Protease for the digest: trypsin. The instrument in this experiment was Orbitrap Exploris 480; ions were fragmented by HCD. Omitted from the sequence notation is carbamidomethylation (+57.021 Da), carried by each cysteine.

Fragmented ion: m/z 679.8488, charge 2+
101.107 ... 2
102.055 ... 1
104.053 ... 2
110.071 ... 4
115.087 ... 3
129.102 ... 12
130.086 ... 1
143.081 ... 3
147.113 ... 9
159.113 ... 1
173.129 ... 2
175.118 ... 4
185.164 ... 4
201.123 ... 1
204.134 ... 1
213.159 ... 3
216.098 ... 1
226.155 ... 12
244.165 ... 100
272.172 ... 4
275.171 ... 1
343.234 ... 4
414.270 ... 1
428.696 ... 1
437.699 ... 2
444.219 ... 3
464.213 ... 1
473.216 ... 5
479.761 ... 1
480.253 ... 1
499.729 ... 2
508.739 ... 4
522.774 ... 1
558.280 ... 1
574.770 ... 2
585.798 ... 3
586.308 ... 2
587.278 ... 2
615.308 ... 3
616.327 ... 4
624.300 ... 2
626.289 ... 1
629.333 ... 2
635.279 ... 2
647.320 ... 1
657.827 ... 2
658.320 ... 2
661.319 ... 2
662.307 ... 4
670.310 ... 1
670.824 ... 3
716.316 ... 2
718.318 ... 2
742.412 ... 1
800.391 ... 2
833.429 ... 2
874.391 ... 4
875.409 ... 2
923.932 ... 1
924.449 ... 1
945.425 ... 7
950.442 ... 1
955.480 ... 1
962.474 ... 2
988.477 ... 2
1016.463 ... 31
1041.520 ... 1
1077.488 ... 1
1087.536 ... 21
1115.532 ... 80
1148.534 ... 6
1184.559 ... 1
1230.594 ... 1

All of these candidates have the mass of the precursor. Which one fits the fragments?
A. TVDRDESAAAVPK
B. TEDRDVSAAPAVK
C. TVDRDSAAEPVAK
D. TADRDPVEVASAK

A, i.e. TVDRDESAAAVPK.

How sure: 99%
Marked peaks: imm K 101.11, imm E 102.06, int(AA-CO) 115.09, y1-H2O 129.10, y1-NH3 130.09, int(AA) 143.08, y1 147.11, a2 173.13, b2 201.12, y2-H2O 226.16, y2 244.17, y3 343.23, y4 414.27, b8-H2O(2+) 428.70, b8(2+) 437.70, b9-H2O(2+) 464.21, b9(2+) 473.22, b10-H2O(2+) 499.73, b10(2+) 508.74, b5 587.28, b6 716.32, b8 874.39, b9 945.43, b10 1016.46, a11 1087.54, b11 1115.53